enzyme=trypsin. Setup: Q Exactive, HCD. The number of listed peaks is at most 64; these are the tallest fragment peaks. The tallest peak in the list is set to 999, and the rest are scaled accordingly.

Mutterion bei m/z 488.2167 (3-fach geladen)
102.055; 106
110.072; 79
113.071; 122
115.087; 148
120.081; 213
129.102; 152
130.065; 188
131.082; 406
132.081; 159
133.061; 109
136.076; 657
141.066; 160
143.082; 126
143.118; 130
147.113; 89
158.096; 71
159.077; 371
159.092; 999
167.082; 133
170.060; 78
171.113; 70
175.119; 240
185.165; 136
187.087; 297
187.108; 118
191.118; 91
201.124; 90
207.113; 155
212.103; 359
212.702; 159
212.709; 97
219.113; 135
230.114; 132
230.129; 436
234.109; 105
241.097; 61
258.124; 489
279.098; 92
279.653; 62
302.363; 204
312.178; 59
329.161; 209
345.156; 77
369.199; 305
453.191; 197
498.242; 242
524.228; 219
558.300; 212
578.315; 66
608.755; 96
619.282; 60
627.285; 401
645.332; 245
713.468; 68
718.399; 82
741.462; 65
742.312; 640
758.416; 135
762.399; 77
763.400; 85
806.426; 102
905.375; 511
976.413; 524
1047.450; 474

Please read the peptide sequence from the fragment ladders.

The neutral mass calculated from the precursor m/z 488.2167 and charge 3+ is 1461.628 Da.

From the C-terminus, the y series, with water plus one proton (19.018) as its origin:
y1 175.119: +156.101 = R
y2 312.178: +137.059 = H
y3 369.199: +57.021 = G
y4 498.242: +129.043 = E
y5 627.285: +129.043 = E
y6 742.312: +115.027 = D
y7 905.375: +163.063 = Y
y8 976.413: +71.038 = A
y9 1047.450: +71.037 = A
Whole peptide (MH+) minus the last y ion: 415.19 = a stretch that the mass alone does not identify

For the b series, read from the N-terminus and start from a proton (1.007):
b2 159.077: +158.070 = maybe A + S, or G + T; order not shown
b3 230.114: +71.037 = A

Across the two ladders, b 230.114 to the complement of y 1047.450: 186.08 = W

Partial sequence: [158.070]AWAAYDEEGHR.

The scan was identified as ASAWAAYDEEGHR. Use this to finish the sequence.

AS accounts for the 158.070 gap (calc. 158.069).
The whole peptide comes to 1461.627 Da, against 1461.628 measured.

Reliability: secure, 99%
Peaks accounted for: 159.09 imm W | 136.08 imm Y | 742.31 y6 | 976.41 y8 | 905.38 y7 | 258.12 int. AW | 1047.45 y9 | 230.13 int. AW-28 | 131.08 a2 | 627.29 y5 | 159.08 b2 | 212.10 b3-18 | 369.20 y3 | 498.24 y4 | 175.12 y1 | 524.23 y9(2+) | 329.16 int. AWA | 453.19 y7(2+) | 141.07 b2-18 | 115.09 int. AA-28 | 230.11 b3 | 143.08 int. AA | 102.06 imm E | 608.76 y10-17(2+) | 279.10 int. YD | 110.07 imm H | 345.16 int. SAW | 312.18 y2